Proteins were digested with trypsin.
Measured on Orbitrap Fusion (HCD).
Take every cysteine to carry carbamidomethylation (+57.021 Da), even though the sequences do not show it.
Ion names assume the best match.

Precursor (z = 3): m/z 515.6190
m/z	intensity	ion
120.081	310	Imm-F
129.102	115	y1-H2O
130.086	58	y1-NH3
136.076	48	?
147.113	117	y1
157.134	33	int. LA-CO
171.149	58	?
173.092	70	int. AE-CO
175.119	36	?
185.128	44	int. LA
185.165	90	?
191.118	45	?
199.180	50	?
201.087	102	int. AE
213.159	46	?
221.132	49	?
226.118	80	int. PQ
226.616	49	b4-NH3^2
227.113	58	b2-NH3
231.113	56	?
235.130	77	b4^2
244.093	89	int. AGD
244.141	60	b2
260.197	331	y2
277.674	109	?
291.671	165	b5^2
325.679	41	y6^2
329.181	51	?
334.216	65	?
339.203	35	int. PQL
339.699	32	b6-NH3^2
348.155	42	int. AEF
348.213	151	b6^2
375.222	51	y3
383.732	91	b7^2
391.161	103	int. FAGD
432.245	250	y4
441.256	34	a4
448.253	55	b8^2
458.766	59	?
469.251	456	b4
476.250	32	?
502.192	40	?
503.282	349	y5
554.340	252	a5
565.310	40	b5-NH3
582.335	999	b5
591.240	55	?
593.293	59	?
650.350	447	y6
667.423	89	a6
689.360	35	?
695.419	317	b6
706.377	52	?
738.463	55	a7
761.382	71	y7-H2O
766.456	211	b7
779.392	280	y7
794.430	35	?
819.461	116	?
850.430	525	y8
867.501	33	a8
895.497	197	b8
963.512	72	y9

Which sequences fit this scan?
SRPQLLAEFAGDIK
ID confidence: firm, 99%

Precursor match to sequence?
Referenced to the computed m/z of 515.6192, the error is -0.4 ppm.

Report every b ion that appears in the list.
b2, b4, b5, b6, b7 and b8.

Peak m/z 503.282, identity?
m/z 503.282 is y5: the last 5 residues (AGDIK), charge 1+.